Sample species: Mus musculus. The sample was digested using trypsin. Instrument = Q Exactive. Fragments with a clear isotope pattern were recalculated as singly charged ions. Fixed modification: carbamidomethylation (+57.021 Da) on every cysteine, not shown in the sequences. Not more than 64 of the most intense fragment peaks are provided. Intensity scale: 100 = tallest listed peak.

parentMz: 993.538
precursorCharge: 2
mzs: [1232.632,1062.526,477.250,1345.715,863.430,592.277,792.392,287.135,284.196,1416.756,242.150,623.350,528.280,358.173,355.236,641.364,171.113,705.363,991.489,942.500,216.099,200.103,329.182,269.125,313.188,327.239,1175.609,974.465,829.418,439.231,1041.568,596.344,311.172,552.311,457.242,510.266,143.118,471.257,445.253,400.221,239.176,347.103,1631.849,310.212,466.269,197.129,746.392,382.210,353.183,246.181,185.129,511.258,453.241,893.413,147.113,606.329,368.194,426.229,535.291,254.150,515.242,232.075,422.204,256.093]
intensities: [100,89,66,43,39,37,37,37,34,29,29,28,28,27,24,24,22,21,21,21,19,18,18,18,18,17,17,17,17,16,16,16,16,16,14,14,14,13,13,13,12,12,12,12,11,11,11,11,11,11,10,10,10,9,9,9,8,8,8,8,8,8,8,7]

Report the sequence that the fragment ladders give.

From precursor m/z 993.538 and charge 2+, the neutral mass comes to 1985.061 Da.

Series: y; read from: C-terminus; start: water plus a proton (19.018):
y1 147.113: +128.095 = K
y2 246.181: +99.068 = V
y4 477.250: +231.069 = a gap that fits A + C(+57.02) (order open)
y5 592.277: +115.027 = D
y6 705.363: +113.086 = L/I
y7 792.392: +87.029 = S
y8 863.430: +71.038 = A
y9 991.489: +128.059 = Q
y10 1062.526: +71.037 = A
y11 1175.609: +113.083 = L/I
y12 1232.632: +57.023 = G
y13 1345.715: +113.083 = L/I
y14 1416.756: +71.041 = A
y16 1631.849: +215.093 = a gap that fits N + T, or Q + S (order open)
The last y ion falls 354.22 short of MH+, which corresponds to unidentified residues

Beginning at a proton (1.007), read the b ions from the N-terminus:
b2 171.113: +170.106 = a gap that fits A + V, or G + L/I (order open)
b3 284.196: +113.083 = L/I
b4 355.236: +71.040 = A
b(n) 641.364: +286.128 = unidentified residues

Together the steps give <170.106>LA<215.093>ALGLAQASLD<231.069>VK, with each open stretch written as its mass. L is written for L/I.

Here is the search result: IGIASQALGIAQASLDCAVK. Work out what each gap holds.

Gap 170.106 -> IG (170.106)
Gap 215.093 -> SQ (215.091)
Gap 231.069 -> C(cam)A (231.068)
The whole peptide comes to 1985.062 Da, against 1985.061 measured.

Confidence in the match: 0.99
Fragment matches:
| m/z | ion |
|---|---|
| 1232.632 | y(12) |
| 1062.526 | y(10) |
| 477.250 | y(4) |
| 1345.715 | y(13) |
| 863.430 | y(8) |
| 592.277 | y(5) |
| 792.392 | y(7) |
| 287.135 | int(ASQ) |
| 284.196 | b(3) |
| 1416.756 | y(14) |
| 242.150 | int(GIA) |
| 623.350 | b(7)-H2O |
| 358.173 | int(ASQA) |
| 355.236 | b(4) |
| 641.364 | b(7) |
| 171.113 | b(2) |
| 705.363 | y(6) |
| 991.489 | y(9) |
| 216.099 | int(SQ) |
| 200.103 | int(QA) |
| 329.182 | int(GIAS) |
| 269.125 | int(ASQ-H2O) |
| 313.188 | int(QAL) |
| 327.239 | a(4) |
| 1175.609 | y(11) |
| 974.465 | y(9)-NH3 |
| 552.311 | b(6)-H2O |
| 143.118 | a(2) |
| 400.221 | int(IASQ) |
| 347.103 | int(DCA) |
| 1631.849 | y(16) |
| 246.181 | y(2) |
| 185.129 | int(IA) |
| 147.113 | y(1) |
| 232.075 | int(CA) |